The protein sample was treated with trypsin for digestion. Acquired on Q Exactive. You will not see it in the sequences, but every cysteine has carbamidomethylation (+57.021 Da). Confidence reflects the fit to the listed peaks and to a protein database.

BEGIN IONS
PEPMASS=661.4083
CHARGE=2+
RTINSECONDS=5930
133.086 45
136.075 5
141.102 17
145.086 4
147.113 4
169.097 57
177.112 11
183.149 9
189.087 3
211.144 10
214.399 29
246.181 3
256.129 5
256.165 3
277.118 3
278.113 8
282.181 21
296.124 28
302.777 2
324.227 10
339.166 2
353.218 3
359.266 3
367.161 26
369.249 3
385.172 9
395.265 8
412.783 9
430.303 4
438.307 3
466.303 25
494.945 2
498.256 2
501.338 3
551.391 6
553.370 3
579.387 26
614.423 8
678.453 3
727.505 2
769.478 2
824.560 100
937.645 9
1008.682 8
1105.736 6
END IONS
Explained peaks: 147.113 y1+; 246.181 y2+; 359.266 y3+; 430.303 y4+; 501.338 y5+; 614.423 y6+; 727.505 y7+; 824.560 y8+; 412.783 y8++; 937.645 y9+; 1008.682 y10+; 1105.736 y11+; 553.370 y11++; 385.172 b4+; 498.256 b5+; 296.124 b3-H2O+; 367.161 b4-H2O+; 189.087 a2+; 141.102 int PA-CO; 169.097 int PA; 183.149 int LP-CO; 211.144 int LP; 256.129 int SPA; 256.165 int IAA; 282.181 int PAL; 324.227 int LPI; 369.249 int IIAA; 395.265 int ALPI; 466.303 int PIIAA; 579.387 int PIIAAL
Suggested sequence: ESPALPIIAALVK (high, 99%)
PTMs: none | Calculated monoisotopic mass: 1320.8017 Da | Error: +0.3 ppm | Cleavages seen: 11 of 12 | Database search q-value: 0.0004 | Measured neutral mass: 1320.802 Da